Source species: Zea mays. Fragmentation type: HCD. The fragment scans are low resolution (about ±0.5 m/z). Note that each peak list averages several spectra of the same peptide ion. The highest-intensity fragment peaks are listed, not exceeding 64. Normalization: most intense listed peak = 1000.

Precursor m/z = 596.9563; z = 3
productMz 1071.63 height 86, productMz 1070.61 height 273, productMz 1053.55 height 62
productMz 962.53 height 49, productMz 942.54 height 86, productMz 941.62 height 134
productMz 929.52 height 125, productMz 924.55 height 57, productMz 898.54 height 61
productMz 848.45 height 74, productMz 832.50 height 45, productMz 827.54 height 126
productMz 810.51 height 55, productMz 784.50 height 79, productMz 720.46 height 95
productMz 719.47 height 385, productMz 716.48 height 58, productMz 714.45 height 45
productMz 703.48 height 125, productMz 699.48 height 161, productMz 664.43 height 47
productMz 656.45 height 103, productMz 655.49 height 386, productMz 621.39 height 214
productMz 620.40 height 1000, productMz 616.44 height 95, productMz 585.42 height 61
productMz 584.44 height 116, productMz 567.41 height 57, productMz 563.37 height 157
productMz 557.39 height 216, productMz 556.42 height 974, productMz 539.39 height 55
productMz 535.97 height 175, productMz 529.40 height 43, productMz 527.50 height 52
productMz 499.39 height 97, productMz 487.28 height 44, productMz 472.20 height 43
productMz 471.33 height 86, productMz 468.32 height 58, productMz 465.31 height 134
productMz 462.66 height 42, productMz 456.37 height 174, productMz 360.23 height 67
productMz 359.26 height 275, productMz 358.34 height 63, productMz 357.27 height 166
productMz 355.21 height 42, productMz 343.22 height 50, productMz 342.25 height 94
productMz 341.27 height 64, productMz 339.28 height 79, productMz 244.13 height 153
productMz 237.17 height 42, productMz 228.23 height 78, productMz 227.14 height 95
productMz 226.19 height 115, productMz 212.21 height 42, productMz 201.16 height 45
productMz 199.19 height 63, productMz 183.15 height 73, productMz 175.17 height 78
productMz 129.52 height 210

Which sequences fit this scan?
KVEVQDQNEVGGM[Oxidation]PSR
Confidence in the match: 0.99
Other contenders: none in contention

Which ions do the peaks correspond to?
y1 = 175.17; b3-18 = 339.28; y3-18 = 341.27; y3-17 = 342.25; b3 = 357.27; y3 = 359.26; y3 isotope = 360.23; b4 = 456.37; b8^2+ = 471.33; b9^2+ = 535.97; a5 = 556.42; y5 = 563.37; b5-17 = 567.41; b5 = 584.44; y6 = 620.40; y6 isotope = 621.39; b6 = 699.48; y7 = 719.47; y7 isotope = 720.46; b7-17 = 810.51; b7 = 827.54; y8 = 848.45; b8-17 = 924.55; b8 = 941.62; b8 isotope = 942.54; y9 = 962.53; b9-17 = 1053.55; b9 = 1070.61; b9 isotope = 1071.63